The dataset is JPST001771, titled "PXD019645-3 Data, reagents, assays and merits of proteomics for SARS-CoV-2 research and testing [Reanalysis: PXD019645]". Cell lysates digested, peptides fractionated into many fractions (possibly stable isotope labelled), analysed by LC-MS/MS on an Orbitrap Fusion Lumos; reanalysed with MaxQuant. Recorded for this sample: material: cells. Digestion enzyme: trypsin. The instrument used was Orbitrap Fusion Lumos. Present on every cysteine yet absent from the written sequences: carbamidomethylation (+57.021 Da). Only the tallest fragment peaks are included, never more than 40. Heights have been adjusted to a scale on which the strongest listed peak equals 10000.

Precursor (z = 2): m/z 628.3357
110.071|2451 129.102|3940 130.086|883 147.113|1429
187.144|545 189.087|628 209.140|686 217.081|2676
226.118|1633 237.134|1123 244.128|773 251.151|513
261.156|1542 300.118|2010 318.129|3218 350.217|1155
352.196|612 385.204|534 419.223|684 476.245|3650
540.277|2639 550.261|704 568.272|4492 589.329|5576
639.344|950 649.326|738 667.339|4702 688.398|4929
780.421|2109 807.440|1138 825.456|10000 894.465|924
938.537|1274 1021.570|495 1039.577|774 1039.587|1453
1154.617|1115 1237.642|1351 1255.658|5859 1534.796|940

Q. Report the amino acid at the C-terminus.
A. Lysine [K].

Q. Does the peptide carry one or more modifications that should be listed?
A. No, none.

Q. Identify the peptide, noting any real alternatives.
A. TDTLHVIGGTNK (0.99)

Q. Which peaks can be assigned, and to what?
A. 825.456: y8; 1255.658: prec; 589.329: y6; 688.398: y7; 667.339: b6; 568.272: b5; 129.102: y1-H2O; 476.245: y5; 318.129: b3; 217.081: b2; 540.277: a5; 110.071: imm H; 780.421: b7; 300.118: b3-H2O; 261.156: y2; 1039.587: y10; 147.113: y1; 938.537: y9; 350.217: int. LHV; 807.440: y8-H2O; 237.134: int. HV; 1154.617: y11; 639.344: a6; 894.465: b9; 130.086: y1-NH3; 244.128: y2-NH3; 649.326: b6-H2O; 550.261: b5-H2O; 209.140: int. HV-CO; 419.223: y4; 189.087: a2; 352.196: int. TLH; 251.151: int. LH; 1021.570: y10-H2O